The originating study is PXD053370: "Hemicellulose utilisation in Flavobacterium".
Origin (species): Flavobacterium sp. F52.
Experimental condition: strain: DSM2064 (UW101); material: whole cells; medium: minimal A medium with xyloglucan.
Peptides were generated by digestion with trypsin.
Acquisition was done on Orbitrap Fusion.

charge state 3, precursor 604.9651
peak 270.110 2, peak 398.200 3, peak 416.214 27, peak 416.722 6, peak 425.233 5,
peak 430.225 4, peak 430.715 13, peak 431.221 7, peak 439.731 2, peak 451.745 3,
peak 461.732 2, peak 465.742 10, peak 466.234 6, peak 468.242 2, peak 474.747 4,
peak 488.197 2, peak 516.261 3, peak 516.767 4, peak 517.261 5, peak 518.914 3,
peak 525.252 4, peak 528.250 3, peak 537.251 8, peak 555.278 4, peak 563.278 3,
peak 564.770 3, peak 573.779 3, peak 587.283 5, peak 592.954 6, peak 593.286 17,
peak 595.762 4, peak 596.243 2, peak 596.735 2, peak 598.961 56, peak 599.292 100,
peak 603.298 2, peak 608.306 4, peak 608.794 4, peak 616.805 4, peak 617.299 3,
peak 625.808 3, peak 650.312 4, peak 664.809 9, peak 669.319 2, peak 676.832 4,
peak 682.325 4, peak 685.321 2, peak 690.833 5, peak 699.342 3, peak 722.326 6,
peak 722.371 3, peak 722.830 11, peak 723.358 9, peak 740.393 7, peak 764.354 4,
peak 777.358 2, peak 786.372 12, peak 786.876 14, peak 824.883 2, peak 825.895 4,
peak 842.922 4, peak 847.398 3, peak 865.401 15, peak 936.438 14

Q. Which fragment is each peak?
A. 416.214 y4, 563.278 y5, 650.312 y6, 764.354 y7, 865.401 y8, 936.438 y9, 537.251 y10++, 664.809 y13++, 722.326 y14++, 786.372 y15++, 842.922 y16++, 740.393 b7, 474.747 b9++, 625.808 b12++, 699.342 b13++, 398.200 y4-H2O, 847.398 y8-H2O, 528.250 y10-H2O++, 468.242 b4-NH3, 555.278 b5-NH3, 723.358 b7-NH3, 430.225 b8-H2O++, 430.715 b8-NH3++, 465.742 b9-H2O++, 466.234 b9-NH3++, 516.261 b10-H2O++, 573.779 b11-NH3++, 616.805 b12-H2O++, 617.299 b12-NH3++, 690.833 b13-NH3++, 824.883 b16-H2O++, 598.961 prec-H2O+++, 599.292 prec-NH3+++, 270.110 int PGD, 722.830 y14++ 13C, 786.876 y15++ 13C

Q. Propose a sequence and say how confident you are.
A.
1. QLKDSPAHATNSFPGDK, 0.99

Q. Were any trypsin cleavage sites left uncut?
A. 1 (after K3).